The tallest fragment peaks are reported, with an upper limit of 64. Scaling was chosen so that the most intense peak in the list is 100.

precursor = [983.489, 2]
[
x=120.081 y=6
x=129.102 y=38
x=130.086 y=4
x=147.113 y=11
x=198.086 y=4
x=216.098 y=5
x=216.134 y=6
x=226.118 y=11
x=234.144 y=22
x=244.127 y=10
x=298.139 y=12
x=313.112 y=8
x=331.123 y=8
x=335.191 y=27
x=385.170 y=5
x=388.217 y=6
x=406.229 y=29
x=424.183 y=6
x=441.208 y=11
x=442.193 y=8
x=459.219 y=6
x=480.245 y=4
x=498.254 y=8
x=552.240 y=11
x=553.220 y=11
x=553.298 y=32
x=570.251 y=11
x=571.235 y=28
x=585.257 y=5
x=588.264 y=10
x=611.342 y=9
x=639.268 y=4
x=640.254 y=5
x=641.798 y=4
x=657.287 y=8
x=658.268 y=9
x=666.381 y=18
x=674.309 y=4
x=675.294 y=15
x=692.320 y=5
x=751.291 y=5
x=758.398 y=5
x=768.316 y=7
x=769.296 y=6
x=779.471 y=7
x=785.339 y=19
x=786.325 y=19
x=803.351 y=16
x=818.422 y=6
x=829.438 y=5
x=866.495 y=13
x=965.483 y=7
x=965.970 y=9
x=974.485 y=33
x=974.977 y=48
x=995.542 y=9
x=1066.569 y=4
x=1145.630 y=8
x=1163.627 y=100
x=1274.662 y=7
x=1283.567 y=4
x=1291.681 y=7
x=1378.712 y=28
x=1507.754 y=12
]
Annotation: 147.113 (y1 +K), 234.144 (y2 +S), 335.191 (y3 +T), 406.229 (y4 +A), 553.298 (y5 +F), 666.381 (y6 +L), 779.471 (y7 +L), 866.495 (y8 +S), 995.542 (y9 +E), 1066.569 (y10 +A), 1163.627 (y11 +P), 1291.681 (y12 +Q), 1378.712 (y13 +S), 1507.754 (y14 +E), 216.098 (b2 +QS), 331.123 (b3 +D), 459.219 (b4 +K), 588.264 (b5 +E), 675.294 (b6 +S), 803.351 (b7 +Q), 129.102 (y1-H2O), 130.086 (y1-NH3), 216.134 (y2-H2O), 388.217 (y4-H2O), 1274.662 (y12-NH3), 198.086 (b2-H2O), 313.112 (b3-H2O), 441.208 (b4-H2O), 442.193 (b4-NH3), 570.251 (b5-H2O), 571.235 (b5-NH3), 657.287 (b6-H2O), 658.268 (b6-NH3), 785.339 (b7-H2O), 786.325 (b7-NH3), 585.257 (b11-H2O^2), 1283.567 (b12-NH3), 641.798 (b12-H2O^2), 974.485 (prec-H2O^2), 974.977 (prec-NH3^2), 226.118 (internal QP), 244.127 (internal DK), 298.139 (internal PAE), 385.170 (internal PAES), 498.254 (internal PAESL), 611.342 (internal PAESLL), 120.081 (imm F)
Peptide: QSDKESQPAESLLFATSK (very high)
Modified residues: none
Molecular formula: C84H136N22O32
Explained intensity: 87%
Backbone bonds with an ion: 16 of 17
Organism: Mus musculus
Order not fixed by the main ion series: Q1-S2

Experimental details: The sample derives from Mus musculus. Experimental condition: material: male germ cells; time: round spermatids; fraction: fraction 1. Cleavage enzyme: trypsin. For these measurements the instrument was Q Exactive HF and fragmentation was done by HCD.